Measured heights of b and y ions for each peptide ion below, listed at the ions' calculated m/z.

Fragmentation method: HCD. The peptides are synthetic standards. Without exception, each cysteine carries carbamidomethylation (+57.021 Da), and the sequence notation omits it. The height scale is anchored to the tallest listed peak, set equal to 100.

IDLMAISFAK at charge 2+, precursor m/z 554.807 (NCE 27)
995.523 [66] [y9];
880.496 [85] [y8];
767.412 [83] [y7];
657.364 [1] [b6];
636.372 [100] [y6];
565.334 [30] [y5];
544.280 [8] [b5];
473.243 [4] [b4];
452.250 [23] [y4];
440.752 [12] [y8^2+];
384.210 [2] [y7^2+];
365.218 [7] [y3];
342.202 [43] [b3];
229.118 [61] [b2];
218.150 [5] [y2];
147.113 [3] [y1]

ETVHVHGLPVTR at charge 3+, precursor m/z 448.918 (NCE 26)
878.521 [2] [y8];
873.458 [4] [b8];
779.452 [4] [y7];
760.374 [7] [b7];
703.352 [1] [b6];
642.393 [13] [y6];
608.352 [7] [y11^2+];
585.372 [3] [y5];
566.293 [1] [b5];
557.828 [18] [y10^2+];
508.293 [15] [y9^2+];
472.288 [100] [y4];
467.225 [1] [b4];
439.764 [7] [y8^2+];
437.233 [10] [b8^2+];
390.230 [4] [y7^2+];
380.690 [9] [b7^2+];
375.235 [6] [y3];
352.180 [2] [b6^2+];
276.167 [3] [y2];
236.648 [44] [y4^2+];
231.098 [3] [b2];
175.119 [3] [y1]

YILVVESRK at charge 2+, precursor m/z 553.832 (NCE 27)
960.551 [3] [b8];
943.594 [3] [y8];
830.509 [100] [y7];
717.425 [58] [y6];
618.357 [71] [y5];
588.376 [2] [b5];
519.289 [22] [y4];
489.307 [13] [b4];
480.779 [1] [b8^2+];
472.300 [12] [y8^2+];
415.758 [67] [y7^2+];
390.239 [45] [b3];
309.682 [2] [y5^2+];
303.214 [1] [y2];
277.155 [66] [b2];
147.113 [3] [y1]